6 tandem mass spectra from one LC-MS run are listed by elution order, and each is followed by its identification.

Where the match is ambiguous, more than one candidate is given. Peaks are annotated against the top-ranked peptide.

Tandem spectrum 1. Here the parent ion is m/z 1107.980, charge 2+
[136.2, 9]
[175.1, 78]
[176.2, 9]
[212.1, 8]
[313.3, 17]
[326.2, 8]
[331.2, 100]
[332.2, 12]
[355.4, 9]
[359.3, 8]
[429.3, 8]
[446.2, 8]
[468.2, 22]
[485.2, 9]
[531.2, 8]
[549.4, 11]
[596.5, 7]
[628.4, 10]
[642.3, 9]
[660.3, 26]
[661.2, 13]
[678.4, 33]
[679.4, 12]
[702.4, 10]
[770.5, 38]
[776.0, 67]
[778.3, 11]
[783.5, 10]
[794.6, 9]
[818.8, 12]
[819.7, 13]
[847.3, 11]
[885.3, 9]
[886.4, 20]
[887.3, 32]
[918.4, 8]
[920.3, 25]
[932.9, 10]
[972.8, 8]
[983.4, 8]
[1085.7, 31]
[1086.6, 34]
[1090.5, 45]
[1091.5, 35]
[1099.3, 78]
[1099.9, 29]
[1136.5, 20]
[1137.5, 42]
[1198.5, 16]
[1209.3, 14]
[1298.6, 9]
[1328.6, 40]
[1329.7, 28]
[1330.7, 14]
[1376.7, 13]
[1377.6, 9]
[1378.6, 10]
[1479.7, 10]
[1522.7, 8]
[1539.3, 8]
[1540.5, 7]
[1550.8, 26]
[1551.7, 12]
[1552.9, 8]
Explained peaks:
y2 +RR 331.2
y3 +D 446.2
y4 +C 549.4
y5 +E 678.4
y10 1328.6
y12 2+ +PN 770.5
y15 2+ +ANN 920.3
b9 887.3
y2-H2O 313.3
y3-NH3 429.3
y4-H2O 531.2
y5-H2O 660.3
y9-NH3 1198.5
y12-NH3 1522.7
b4-H2O 359.3
b10-NH3 983.4
y1 or a2 175.1
precursor-H2O 2+ 1099.3
imm. Y 136.2
y5-H2O isotope 661.2
y5 isotope 679.4
y10 isotope 1329.7
Potential peptides: {"TTSSANNPNLMYQDECDRR": "fairly high"}
Source protein: Probable ATP-dependent RNA helicase DDX17 (DDX17, Q92841); Position in protein: 569-587; Protein's organism: Homo sapiens

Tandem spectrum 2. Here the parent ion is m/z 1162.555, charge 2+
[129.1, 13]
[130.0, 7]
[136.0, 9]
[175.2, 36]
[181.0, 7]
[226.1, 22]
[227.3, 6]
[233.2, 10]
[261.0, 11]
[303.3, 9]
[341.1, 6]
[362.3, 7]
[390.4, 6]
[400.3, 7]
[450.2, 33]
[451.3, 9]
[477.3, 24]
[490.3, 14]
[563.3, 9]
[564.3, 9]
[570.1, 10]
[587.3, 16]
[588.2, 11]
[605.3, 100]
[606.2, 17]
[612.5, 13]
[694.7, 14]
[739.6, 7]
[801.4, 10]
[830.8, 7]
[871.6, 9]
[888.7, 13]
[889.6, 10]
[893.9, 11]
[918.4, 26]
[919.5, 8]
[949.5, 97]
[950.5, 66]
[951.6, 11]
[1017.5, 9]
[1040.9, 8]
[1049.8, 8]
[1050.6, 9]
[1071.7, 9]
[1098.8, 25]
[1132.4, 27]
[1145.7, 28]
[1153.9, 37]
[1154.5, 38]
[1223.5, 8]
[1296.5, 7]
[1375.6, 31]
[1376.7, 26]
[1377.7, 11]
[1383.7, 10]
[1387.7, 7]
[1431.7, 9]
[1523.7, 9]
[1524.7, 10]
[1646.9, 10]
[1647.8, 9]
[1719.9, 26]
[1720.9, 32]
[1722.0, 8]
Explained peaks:
y1 +R 175.2
y2 +K 303.3
y3 +F 450.2
y6 +SSD 739.6
y8 +PL 949.5
y13 1523.7
y15 +PV 1719.9
y16 2+ +D 918.4
y19 2+ +PTY 1098.8
b2 +KP 226.1
b4 +TY 490.3
b5 +D 605.3
b7 +PV 801.4
b9 +SE 1017.5
b10 +D 1132.4
b12 +QD 1375.6
b5-H2O 587.3
precursor-H2O 2+ 1153.9
precursor-NH3 2+ 1154.5
imm. Y 136.0
y3 isotope 451.3
b5 isotope 606.2
y8 isotope 950.5
b12 isotope 1376.7
y13 isotope 1524.7
y15 isotope 1720.9
Potential peptides: {"KPTYDPVSEDQDPLSSDFKR": "high"}
Bonds covered: 12 of 19; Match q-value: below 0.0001; Source protein: Activated CDC42 kinase 1 (TNK2, Q07912); Position in protein: 515-534; Protein's organism: Homo sapiens

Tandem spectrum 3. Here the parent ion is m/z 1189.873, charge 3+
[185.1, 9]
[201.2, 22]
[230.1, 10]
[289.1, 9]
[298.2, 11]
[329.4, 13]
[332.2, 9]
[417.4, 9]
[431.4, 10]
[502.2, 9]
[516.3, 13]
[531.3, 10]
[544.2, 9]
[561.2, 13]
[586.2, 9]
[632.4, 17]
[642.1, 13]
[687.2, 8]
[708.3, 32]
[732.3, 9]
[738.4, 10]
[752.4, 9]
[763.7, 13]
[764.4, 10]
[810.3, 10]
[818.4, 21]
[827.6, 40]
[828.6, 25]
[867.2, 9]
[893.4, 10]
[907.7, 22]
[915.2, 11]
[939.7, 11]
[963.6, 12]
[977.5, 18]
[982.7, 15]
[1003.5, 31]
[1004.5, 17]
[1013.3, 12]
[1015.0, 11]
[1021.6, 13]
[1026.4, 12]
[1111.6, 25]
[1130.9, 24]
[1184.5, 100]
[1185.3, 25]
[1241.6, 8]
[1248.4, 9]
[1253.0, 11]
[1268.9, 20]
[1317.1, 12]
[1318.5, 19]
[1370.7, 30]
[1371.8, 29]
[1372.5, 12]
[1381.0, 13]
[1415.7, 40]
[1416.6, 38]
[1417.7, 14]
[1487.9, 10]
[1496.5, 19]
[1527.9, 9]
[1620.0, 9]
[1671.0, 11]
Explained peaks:
y2 +NR 289.1
y3 +K 417.4
y4 +N 531.3
y5 +T 632.4
y7 +GE 818.4
y9 +GQ 1003.5
y12 +AED 1318.5
y13 +P 1415.7
y13 2+ 708.3
y23 2+ 1253.0
y24 2+ +K 1317.1
b2 +QT 230.1
b5 +MAE 561.2
b18 2+ 1013.3
y18-H2O 2+ 963.6
y19-H2O 2+ 1015.0
b5-NH3 544.2
b17-H2O 2+ 939.7
y9 isotope 1004.5
y13 isotope 1416.6
Potential peptides: {"QTMAEVFEKEQSICAAEEQPAEDGQGETNKNR": "fairly high"}
Source protein: Translocation protein SEC63 homolog (SEC63, Q9UGP8); Position in protein: 477-508; Protein's organism: Homo sapiens

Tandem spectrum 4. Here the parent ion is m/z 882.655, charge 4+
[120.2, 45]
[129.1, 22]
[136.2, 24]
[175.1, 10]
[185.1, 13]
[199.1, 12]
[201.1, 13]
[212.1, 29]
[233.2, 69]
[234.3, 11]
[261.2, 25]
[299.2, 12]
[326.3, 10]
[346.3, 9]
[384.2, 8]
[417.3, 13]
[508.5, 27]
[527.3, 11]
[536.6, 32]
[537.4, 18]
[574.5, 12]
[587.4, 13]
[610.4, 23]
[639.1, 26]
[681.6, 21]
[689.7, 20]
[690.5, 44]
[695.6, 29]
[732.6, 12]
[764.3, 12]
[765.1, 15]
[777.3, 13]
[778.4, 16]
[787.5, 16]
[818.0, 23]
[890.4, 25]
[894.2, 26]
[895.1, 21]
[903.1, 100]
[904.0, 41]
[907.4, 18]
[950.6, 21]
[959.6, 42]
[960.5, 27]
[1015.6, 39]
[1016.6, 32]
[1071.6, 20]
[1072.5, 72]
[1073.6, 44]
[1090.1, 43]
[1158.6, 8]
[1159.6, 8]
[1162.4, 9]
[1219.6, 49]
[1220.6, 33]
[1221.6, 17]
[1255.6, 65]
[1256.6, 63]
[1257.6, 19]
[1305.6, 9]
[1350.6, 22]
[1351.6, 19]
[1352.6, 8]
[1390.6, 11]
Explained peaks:
y6 587.4
y7 +C 690.5
y10 +PDI 1015.6
y10 2+ 508.5
y11 +G 1072.5
y12 +F 1219.6
y12 2+ 610.4
y13 +M 1350.6
y14 2+ +I 732.6
b2 +LF 261.2
b7 787.5
b23 2+ 1305.6
y1-H2O 129.1
a2 233.2
imm. F 120.2
imm. Y 136.2
y11 isotope 1073.6
y12 isotope 1220.6
y13 isotope 1351.6
Potential peptides: {"LFPNSLDQTDMHGDSEYNIMFGPDICGPGTKK": "fairly high"}
Source protein: Calreticulin (CALR, P27797); Position in protein: 112-143; Protein's organism: Homo sapiens

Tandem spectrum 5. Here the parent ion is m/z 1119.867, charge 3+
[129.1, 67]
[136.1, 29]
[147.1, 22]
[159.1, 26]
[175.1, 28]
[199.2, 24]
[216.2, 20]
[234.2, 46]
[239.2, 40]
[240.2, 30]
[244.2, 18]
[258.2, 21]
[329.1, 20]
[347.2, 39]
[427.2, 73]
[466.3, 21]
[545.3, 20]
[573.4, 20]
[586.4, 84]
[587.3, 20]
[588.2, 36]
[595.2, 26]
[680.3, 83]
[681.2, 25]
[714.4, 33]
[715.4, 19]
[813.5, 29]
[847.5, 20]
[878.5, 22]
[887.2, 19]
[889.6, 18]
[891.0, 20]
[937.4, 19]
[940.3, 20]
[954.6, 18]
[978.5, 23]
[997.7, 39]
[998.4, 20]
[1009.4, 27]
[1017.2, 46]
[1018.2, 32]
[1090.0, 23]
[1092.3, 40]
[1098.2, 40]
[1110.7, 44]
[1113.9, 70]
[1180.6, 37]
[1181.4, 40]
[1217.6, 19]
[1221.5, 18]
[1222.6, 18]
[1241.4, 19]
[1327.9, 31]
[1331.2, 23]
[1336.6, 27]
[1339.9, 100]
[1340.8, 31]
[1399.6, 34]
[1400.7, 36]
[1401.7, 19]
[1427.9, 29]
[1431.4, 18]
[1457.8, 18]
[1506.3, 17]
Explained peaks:
y1 +K 147.1
y2 +S 234.2
y3 +I 347.2
y5 +LL 573.4
y8 +M[+15.9949]GT 878.5
y28 2+ 1399.6
b2 +KE 258.2
b30 2+ 1506.3
y1-H2O 129.1
y2-H2O 216.2
b9-NH3 978.5
y12 or b11 1180.6
precursor-H2O 3+ 1113.9
Potential peptides: {"KESESCDCLQGFQLTHSLGGGTGSGM[+15.9949]GTLLISK": "fairly high"}

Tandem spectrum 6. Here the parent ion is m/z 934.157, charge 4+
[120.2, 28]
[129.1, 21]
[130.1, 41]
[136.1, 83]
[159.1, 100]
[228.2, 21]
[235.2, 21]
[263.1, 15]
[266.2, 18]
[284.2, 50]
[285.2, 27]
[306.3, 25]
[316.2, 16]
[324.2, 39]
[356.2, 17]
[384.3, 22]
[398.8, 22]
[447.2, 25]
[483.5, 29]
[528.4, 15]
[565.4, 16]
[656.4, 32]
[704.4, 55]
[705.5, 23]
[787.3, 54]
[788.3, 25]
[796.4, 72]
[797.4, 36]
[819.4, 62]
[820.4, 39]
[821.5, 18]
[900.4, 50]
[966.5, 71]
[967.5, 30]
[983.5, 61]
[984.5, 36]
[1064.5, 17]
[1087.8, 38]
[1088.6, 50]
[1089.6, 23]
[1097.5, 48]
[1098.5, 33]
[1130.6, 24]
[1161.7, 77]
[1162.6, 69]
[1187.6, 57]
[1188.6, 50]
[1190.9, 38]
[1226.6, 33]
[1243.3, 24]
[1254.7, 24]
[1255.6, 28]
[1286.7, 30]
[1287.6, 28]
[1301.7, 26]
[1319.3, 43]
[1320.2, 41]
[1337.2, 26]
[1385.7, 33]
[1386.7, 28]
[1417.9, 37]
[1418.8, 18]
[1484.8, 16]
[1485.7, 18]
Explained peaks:
y2 +HK 284.2
y3 +Y 447.2
y6 +GSL 704.4
y7 +D 819.4
y8 +F 966.5
y9 +M 1097.5
y10 +E 1226.6
y19 2+ 1243.3
y22 2+ +YAD 1417.9
b3 +SVH 324.2
b5 +GF 528.4
b6 +Q 656.4
b7 +M 787.3
b8 +L 900.4
b18 2+ 1087.8
b19 2+ +F 1161.7
b20 2+ +W 1254.7
b21 2+ +E 1319.3
y1-H2O 129.1
y2-H2O 266.2
b3-H2O 306.3
imm. F 120.2
imm. Y 136.1
imm. W 159.1
y6 isotope 705.5
b7 isotope 788.3
y7 isotope 820.4
y8 isotope 967.5
y9 isotope 1098.5
Potential peptides: {"SVHGFQMLYADCYMNREEFWEMFDGSLYHK": "fairly high"}
Source protein: Delta(24)-sterol reductase (DHCR24, Q15392); Position in protein: 463-492; Protein's organism: Homo sapiens

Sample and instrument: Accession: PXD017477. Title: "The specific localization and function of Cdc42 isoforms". In terms of species, the sample is from Homo sapiens. The study asks whether the two splice isoforms of CDC42, the ubiquitous (CDC42u) and the brain isoform (CDC42b), bind different partners. GFP-tagged constitutively active forms of each isoform, and a GFP-only control, were expressed in HEK cells and pulled down with GFP-Trap beads. Co-precipitated proteins were identified by LC-MS/MS with 4 replicates per condition. Experimental condition: strain: HEK; material: cell lysate; extract: GFP-Trap immunoprecipitation, on-bead trypsin/LysC digest; time: 2 days after transfection. Proteolysis was carried out with trypsin. Which instrument and fragmentation? Orbitrap Fusion and HCD. Fragments were measured at unit resolution, so match them within 0.5 m/z.